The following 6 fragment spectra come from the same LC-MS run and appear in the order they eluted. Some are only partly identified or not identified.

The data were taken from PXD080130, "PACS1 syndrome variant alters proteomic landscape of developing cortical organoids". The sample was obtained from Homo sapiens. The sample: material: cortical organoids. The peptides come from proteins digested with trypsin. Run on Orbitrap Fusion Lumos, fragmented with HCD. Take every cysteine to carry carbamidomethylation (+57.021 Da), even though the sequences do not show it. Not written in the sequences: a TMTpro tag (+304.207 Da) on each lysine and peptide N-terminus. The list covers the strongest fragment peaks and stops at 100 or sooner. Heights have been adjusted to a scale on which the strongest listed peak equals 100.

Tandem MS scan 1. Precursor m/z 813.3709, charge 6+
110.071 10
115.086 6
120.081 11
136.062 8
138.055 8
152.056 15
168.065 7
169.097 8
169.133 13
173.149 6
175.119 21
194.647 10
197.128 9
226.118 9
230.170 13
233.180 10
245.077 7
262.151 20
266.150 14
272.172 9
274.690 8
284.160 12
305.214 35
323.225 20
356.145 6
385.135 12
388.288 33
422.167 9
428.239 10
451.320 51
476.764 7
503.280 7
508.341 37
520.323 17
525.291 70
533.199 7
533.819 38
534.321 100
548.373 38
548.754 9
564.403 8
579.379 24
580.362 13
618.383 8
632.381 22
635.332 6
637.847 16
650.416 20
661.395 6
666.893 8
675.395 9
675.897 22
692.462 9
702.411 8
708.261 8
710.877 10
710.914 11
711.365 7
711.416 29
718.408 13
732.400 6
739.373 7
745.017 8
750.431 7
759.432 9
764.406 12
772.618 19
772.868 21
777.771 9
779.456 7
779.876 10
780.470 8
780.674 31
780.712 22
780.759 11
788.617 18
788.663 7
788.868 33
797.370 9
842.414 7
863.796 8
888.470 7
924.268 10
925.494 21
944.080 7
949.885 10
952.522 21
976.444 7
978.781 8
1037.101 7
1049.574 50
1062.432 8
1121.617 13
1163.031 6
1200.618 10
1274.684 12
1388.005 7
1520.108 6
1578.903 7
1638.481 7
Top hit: GSGEKPVSAPGDDTES(+79.97)LHS(+79.97)QGEEEFDM(+15.99)PQPPHGHVLHR
ID confidence: 0.30
Other contenders: GSGEKPVSAPGDDT(+79.97)ESLHS(+79.97)QGEEEFDM(+15.99)PQPPHGHVLHR (0.20); GSGEKPVS(+79.97)APGDDTESLHS(+79.97)QGEEEFDM(+15.99)PQPPHGHVLHR (0.15); GSGEKPVSAPGDDT(+79.97)ES(+79.97)LHSQGEEEFDM(+15.99)PQPPHGHVLHR (0.10)
Same sequence; the site is what is uncertain.
Marked peaks, assuming the first:
110.07 → H immonium
120.08 → F immonium
175.12 → y1
226.12 → int(APG)
266.15 → int(PVS-H2O)
284.16 → int(PVS)
305.21 → intact tag
385.14 → int(PGDD)
428.24 → y7++
476.76 → y8++
525.29 → y9++
534.32 → b5++
632.38 → b7++
635.33 → b4
637.85 → y11++
661.40 → y5
666.89 → b8-H2O++
675.90 → b8++
702.41 → b9-H2O++
711.37 → y12++
711.42 → b9++
718.41 → y6
842.41 → y14++
952.52 → y8
978.78 → b22+++
1049.57 → y9
1062.43 → y26+++
1163.03 → y20-H3PO4++
1274.68 → y11

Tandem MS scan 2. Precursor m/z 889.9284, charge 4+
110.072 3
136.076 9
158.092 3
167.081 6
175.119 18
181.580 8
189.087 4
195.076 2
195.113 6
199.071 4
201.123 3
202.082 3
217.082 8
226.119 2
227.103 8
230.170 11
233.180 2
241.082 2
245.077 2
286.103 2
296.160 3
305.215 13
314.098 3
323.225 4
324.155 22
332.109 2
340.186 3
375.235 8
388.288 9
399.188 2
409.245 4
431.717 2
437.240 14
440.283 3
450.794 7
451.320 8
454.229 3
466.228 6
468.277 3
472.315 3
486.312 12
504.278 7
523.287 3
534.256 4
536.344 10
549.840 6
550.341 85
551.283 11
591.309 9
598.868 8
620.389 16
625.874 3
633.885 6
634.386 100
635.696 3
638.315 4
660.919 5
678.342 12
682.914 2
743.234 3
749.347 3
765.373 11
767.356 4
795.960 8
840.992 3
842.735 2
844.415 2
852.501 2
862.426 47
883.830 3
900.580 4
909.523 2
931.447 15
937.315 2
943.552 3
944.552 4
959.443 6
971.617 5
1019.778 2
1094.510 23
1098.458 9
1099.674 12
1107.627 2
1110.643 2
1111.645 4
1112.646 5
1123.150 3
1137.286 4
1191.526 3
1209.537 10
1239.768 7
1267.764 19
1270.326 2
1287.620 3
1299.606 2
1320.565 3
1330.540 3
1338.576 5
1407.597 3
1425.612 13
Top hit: YKAQPAPPELNSESEDYS(+79.97)PSSSETVR
ID confidence: 0.99
Other contenders: none in contention
Marked peaks:
136.08 → Y immonium
158.09 → y1-NH3
175.12 → y1
189.09 → int(SE-CO)
195.11 → int(PP)
199.07 → int(SE-H2O)
201.12 → int(TV)
202.08 → int(NS)
217.08 → int(SE)
226.12 → int(QP)
227.10 → int(PE)
245.08 → int(ED)
296.16 → y5++
305.22 → intact tag
314.10 → int(SED-H2O)
324.16 → int(PPE)
332.11 → int(SED)
340.19 → int(PEL)
375.24 → y3
431.72 → y8++
437.24 → int(PPEL)
440.28 → a1
450.79 → b2++
454.23 → int(PELN)
466.23 → y9-H3PO4++
468.28 → b1
486.31 → b3++
504.28 → y4
550.34 → b4++
551.28 → int(PPELN)
591.31 → y5
598.87 → b5++
625.87 → b6-NH3++
634.39 → b6++
638.32 → int(PPELNS)
678.34 → y6
682.91 → b7++
765.37 → y7
795.96 → b9++
844.42 → y8-H2O
852.50 → b10++
862.43 → y8
900.58 → b2
909.52 → b11++
931.45 → y9-H3PO4
971.62 → b3
1094.51 → y10-H3PO4
1099.67 → b4
1209.54 → y11-H3PO4
1239.77 → a6
1267.76 → b6
1338.58 → y12-H3PO4
1425.61 → y13-H3PO4

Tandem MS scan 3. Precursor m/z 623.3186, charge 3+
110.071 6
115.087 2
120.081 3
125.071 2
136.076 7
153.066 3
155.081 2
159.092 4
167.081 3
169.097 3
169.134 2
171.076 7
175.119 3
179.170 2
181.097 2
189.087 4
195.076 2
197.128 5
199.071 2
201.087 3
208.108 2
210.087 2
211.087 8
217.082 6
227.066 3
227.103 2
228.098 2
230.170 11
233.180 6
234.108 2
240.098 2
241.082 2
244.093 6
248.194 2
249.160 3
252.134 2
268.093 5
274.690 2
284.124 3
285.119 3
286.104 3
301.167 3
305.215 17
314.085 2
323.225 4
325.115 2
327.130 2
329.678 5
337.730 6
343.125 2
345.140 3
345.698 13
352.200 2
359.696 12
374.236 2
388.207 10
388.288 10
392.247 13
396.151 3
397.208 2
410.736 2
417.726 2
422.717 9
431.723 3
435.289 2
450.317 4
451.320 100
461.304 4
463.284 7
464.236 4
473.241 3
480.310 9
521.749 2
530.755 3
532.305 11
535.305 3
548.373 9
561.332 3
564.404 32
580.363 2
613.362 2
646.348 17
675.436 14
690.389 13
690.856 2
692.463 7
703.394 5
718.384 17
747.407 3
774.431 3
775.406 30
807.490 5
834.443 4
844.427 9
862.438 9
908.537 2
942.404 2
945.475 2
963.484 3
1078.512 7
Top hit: SAS(+79.97)WGSTDQLK
ID confidence: 0.99
Other contenders: none in contention
Marked peaks:
159.09 → W immonium
171.08 → int(ST-H2O)
189.09 → int(ST)
199.07 → int(TD-H2O)
217.08 → int(TD)
244.09 → int(DQ)
305.22 → intact tag
327.13 → int(TDQ-H2O)
345.14 → int(TDQ)
392.25 → b1
435.29 → a2
451.32 → y1
463.28 → b2
532.31 → b3-H3PO4
564.40 → y2
675.44 → y3-NH3
692.46 → y3
718.38 → b4-H3PO4
775.41 → b5-H3PO4
807.49 → y4
862.44 → b6-H3PO4
908.54 → y5
942.40 → b6-H2O
963.48 → b7-H3PO4
1078.51 → b8-H3PO4

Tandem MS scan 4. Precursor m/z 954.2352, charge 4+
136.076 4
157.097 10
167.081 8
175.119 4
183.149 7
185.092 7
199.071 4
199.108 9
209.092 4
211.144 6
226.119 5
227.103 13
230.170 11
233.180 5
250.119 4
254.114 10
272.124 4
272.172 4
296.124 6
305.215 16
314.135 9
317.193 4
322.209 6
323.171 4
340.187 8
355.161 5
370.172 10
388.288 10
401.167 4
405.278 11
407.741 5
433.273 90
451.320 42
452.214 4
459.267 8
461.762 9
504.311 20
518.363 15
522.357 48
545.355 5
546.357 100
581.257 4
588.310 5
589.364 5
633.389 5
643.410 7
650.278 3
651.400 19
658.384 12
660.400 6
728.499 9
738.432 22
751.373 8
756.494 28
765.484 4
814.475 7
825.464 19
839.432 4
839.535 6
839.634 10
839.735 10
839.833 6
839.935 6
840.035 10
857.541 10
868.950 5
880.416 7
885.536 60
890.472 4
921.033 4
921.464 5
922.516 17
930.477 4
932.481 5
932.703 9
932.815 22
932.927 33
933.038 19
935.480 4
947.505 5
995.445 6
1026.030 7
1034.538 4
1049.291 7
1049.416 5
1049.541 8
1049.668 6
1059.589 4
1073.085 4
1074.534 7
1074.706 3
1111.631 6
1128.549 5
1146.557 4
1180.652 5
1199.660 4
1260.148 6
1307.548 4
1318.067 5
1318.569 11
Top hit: QLPLEPES(+79.97)PSGQVGPRPAPPQEESPSSEAK
ID confidence: 0.65
Other contenders: QLPLEPESPSGQVGPRPAPPQEES(+79.97)PSSEAK (0.20)
Same sequence; the site is what is uncertain.
Marked peaks, assuming the first:
157.10 → int(VG)
167.08 → int(PS-H2O)
183.15 → int(LP-CO)
185.09 → int(PS)
199.11 → int(EP-CO)
209.09 → int(EP-H2O)
211.14 → int(LP)
226.12 → int(PQ)
227.10 → int(EP)
254.11 → int(SPS-H2O)
272.12 → int(SPS)
296.12 → int(ESP-H2O)
305.22 → intact tag
314.14 → int(ESP)
323.17 → int(PPQ)
340.19 → int(PLE)
355.16 → int(PQE)
370.17 → int(PSGQ)
401.17 → int(ESPS)
405.28 → a1
433.27 → b1
451.32 → y1
452.21 → int(PPQE)
461.76 → y6++
518.36 → a2
522.36 → y2
546.36 → b2
581.26 → int(PPQEE)
633.39 → y3-H2O
643.41 → b3
651.40 → y3
728.50 → a4
738.43 → y4
756.49 → b4
825.46 → y5
857.54 → a5
885.54 → b5
922.52 → y6
1026.03 → y17-NH3++
1034.54 → y17++
1111.63 → b7
1180.65 → b8-H3PO4
1260.15 → y22-NH3++

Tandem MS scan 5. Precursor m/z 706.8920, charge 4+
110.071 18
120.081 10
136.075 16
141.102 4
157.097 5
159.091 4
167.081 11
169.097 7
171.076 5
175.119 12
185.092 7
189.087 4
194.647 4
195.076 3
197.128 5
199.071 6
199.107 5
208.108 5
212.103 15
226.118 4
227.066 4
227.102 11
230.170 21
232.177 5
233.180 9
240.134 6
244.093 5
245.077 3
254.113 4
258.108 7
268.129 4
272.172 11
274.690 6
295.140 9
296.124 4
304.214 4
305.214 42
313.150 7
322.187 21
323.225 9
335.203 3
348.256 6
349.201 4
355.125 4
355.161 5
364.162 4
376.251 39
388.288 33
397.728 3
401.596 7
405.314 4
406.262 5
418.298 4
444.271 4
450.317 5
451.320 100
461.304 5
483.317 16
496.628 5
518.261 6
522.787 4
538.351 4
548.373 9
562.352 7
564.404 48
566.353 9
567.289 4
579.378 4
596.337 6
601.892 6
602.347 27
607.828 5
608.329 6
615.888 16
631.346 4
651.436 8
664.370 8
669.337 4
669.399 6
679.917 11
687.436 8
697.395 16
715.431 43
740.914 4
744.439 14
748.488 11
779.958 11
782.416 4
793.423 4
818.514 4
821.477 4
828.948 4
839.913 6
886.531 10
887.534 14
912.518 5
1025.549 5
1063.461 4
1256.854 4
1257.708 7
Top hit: VKEPS(+79.97)VQEATSTSDILK
ID confidence: 0.99
Other contenders: none in contention
Marked peaks:
305.21 → intact tag
451.32 → y1
483.32 → b3++
564.40 → y2
566.35 → b5-H3PO4++
615.89 → b6-H3PO4++
679.92 → b7-H3PO4++
744.44 → b8-H3PO4++
779.96 → b9-H3PO4++
793.42 → b8++
828.95 → b9++
1025.55 → b14-H3PO4++

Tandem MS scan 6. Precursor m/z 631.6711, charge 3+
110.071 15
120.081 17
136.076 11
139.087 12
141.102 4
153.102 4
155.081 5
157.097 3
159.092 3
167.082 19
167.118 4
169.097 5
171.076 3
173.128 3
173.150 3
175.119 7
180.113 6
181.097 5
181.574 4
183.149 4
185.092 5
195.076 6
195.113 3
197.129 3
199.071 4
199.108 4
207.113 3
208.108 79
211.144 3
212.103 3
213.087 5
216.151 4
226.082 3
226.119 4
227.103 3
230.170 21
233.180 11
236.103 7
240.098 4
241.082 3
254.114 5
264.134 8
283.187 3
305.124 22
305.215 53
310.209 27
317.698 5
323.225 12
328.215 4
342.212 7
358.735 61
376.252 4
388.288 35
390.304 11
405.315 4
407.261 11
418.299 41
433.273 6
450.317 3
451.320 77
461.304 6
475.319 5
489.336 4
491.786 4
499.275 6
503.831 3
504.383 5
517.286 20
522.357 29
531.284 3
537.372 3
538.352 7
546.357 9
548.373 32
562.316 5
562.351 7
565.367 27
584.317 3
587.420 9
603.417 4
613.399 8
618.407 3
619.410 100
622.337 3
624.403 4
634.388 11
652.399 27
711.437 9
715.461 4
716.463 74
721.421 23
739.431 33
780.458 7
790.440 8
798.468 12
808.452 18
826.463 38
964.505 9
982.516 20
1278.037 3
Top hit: LFSSSSS(+79.97)PPPAK
ID confidence: 0.90
Other contenders: LFSSSS(+79.97)SPPPAK (0.10)
Same sequence; the site is what is uncertain.
Marked peaks, assuming the first:
120.08 → F immonium
141.10 → int(PA-CO)
167.12 → int(PP-CO)
169.10 → int(PA)
195.11 → int(PP)
305.22 → intact tag
310.21 → y3++
358.74 → y4++
390.30 → a1
407.26 → y5++
418.30 → b1
451.32 → y1
522.36 → y2
537.37 → a2
565.37 → b2
619.41 → y3
624.40 → a3
634.39 → b3-H2O
652.40 → b3
711.44 → a4
716.46 → y4
721.42 → b4-H2O
739.43 → b4
798.47 → a5
808.45 → b5-H2O
826.46 → b5
982.52 → b7-H3PO4